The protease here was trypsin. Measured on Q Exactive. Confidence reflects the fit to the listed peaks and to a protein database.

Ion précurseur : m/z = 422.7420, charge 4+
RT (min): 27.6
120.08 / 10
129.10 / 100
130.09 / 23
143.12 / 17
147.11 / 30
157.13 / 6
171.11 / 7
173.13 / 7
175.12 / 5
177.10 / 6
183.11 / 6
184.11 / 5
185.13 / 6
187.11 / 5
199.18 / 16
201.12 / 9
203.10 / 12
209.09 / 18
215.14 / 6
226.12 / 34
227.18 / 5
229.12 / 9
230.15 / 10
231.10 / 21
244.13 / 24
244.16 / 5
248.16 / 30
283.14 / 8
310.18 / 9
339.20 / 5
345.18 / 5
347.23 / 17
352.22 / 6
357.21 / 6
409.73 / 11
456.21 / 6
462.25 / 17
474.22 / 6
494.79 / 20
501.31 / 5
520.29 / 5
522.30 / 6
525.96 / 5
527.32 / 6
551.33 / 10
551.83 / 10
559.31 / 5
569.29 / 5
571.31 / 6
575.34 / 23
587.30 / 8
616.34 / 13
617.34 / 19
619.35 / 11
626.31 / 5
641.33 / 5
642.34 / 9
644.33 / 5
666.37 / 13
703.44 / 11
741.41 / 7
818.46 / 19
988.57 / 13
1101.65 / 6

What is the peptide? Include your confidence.
IDKTELGLDKLDVTK - secure

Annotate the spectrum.
y1-H2O (129.10), y1-NH3 (130.09), y1 (147.11), a2 (201.12), b2 (229.12), y2-H2O (230.15), y2 (248.16), b3-H2O (339.20), internal DKT (345.18), y3 (347.23), y6++ (352.22), b3 (357.21), y7++ (409.73), y4 (462.25), internal DKTE (474.22), y9++ (494.79), y10++ (551.33), a5 (559.31), b5-H2O (569.29), y5 (575.34), b5 (587.30), y12++ (666.37), y6 (703.44), y7 (818.46), y9 (988.57), y10 (1101.65)

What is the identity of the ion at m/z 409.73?
What appears at m/z 409.73 is y7++, namely the last 7 residues (DKLDVTK), charge 2+.

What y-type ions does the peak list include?
y1, y2, y3, y4, y5, y6, y7, y9, y10 and y12.

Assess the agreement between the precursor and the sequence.
Theoretical m/z 422.7424; mass error -0.9 ppm.